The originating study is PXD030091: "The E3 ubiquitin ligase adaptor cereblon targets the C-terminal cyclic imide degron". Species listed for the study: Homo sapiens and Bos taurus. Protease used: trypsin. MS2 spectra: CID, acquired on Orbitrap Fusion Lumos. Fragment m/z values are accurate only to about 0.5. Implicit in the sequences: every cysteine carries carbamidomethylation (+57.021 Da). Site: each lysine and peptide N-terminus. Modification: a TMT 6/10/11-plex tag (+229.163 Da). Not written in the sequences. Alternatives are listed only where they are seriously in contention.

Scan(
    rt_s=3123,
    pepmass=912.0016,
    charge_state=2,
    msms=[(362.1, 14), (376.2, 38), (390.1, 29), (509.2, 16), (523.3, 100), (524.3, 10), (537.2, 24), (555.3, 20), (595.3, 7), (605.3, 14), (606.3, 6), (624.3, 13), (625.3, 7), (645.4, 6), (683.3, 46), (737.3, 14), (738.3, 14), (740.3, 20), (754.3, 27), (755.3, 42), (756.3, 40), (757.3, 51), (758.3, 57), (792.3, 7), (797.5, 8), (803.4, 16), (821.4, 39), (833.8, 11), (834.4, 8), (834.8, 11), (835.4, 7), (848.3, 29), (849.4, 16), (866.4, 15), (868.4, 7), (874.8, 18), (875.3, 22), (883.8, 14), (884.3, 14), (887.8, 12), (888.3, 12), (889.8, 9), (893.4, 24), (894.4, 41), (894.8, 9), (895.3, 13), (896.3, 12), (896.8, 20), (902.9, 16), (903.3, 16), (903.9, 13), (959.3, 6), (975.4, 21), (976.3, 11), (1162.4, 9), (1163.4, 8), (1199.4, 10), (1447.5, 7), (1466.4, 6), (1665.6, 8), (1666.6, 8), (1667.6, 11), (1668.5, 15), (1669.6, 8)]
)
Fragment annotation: y1 +K at 376.2 | y2 +F at 523.3 | y3 +T at 624.3 | y5 +SH at 848.3 | y9 at 1162.4 | b8 at 975.4 | b10 +SH at 1199.4 | b12 +TF at 1447.5 | y6-H2O at 959.3 | b6-H2O at 757.3 | b6-NH3 at 758.3 | p-H2O^2+ at 902.9 | y2 13C at 524.3 | y3 13C at 625.3 | y5 13C at 849.4 | b8 13C at 976.3 | y9 13C at 1163.4
Candidates, best first:
1. GFGR[Methyl]GGAESHTFK (unlikely, 30%)
2. something unlisted (likely, 70%)
Neutral mass: 1821.989 Da